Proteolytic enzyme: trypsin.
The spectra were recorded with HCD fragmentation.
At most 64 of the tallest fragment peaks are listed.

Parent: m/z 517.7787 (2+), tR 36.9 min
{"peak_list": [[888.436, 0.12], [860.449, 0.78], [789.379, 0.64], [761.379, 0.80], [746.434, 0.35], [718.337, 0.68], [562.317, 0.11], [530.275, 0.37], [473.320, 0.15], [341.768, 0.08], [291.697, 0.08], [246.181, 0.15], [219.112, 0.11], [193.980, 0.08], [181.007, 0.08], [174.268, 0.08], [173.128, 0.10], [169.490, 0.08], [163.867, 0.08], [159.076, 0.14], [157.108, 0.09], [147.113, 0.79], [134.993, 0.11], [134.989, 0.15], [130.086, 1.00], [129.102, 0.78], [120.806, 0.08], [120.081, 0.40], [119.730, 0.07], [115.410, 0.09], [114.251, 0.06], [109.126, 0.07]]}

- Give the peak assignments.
  147.113 = y(1) +K, 246.181 = y(2) +V, 530.275 = b(4), 718.337 = b(6) +MG, 789.379 = b(7) +A, 888.436 = b(8) +V, 129.102 = y(1)-H2O, 130.086 = y(1)-NH3, 761.379 = a(7), 860.449 = a(8)

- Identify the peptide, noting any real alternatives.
  RMLEMGAVK
Conf.: firm, 98%